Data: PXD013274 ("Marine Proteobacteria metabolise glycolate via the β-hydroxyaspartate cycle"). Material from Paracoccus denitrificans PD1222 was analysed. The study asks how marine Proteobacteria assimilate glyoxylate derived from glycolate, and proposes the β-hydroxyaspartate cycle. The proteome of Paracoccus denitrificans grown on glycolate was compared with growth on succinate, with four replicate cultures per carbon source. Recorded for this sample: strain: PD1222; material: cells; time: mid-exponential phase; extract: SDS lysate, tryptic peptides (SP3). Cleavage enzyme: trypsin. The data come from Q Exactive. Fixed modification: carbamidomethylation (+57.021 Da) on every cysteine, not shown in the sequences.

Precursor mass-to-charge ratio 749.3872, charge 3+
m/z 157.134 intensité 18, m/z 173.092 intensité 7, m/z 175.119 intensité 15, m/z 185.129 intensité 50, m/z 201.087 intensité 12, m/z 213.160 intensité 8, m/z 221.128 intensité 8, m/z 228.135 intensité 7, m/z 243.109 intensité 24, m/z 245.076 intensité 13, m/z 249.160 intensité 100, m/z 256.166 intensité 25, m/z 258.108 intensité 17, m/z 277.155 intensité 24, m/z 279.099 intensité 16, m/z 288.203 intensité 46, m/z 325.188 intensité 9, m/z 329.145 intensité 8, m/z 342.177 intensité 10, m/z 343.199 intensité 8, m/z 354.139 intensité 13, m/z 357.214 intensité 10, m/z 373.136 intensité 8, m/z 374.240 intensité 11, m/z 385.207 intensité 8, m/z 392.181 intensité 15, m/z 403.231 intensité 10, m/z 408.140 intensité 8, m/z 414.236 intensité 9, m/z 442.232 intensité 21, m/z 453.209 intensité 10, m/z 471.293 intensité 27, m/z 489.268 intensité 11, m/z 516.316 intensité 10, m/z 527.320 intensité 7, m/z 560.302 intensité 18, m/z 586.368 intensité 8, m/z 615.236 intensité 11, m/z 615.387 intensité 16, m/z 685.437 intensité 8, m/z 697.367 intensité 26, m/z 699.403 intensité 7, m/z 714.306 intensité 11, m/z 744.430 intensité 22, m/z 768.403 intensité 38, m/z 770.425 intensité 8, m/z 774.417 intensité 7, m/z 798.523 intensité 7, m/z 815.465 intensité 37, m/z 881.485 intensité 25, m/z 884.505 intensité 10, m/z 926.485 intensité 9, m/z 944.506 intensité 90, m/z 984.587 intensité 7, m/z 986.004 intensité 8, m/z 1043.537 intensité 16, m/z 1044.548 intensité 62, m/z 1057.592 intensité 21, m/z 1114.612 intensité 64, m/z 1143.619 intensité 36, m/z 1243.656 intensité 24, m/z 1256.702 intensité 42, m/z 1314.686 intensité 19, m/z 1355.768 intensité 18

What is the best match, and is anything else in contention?
IYDEQNQVLVYLAHADQVK (99%)

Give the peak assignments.
a(2) 249.160 | b(2) 277.155 | internal-NQV 342.177 | y(3)-17 357.214 | internal-DEQ 373.136 | y(3) 374.240 | b(3) 392.181 | internal-YDE 408.140 | y(4) 489.268 | y(5) 560.302 | y(6) 697.367 | y(7) 768.403 | y(8) 881.485 | y(9) 1044.548 | y(10) 1143.619 | y(11) 1256.702 | y(12) 1355.768
Probable second peptide in the scan: LAAEGIEAEVIDLR [z=2] - y(1) 175.119 | b(2) 185.129 | b(3) 256.166 | y(2) 288.203 | b(4) 385.207 | y(3) 403.231 | b(5) 442.232 | y(4) 516.316 | y(5) 615.387 | y(6) 744.430 | y(7) 815.465 | y(8) 944.506 | y(9) 1057.592 | y(10) 1114.612 | y(11) 1243.656 | y(12) 1314.686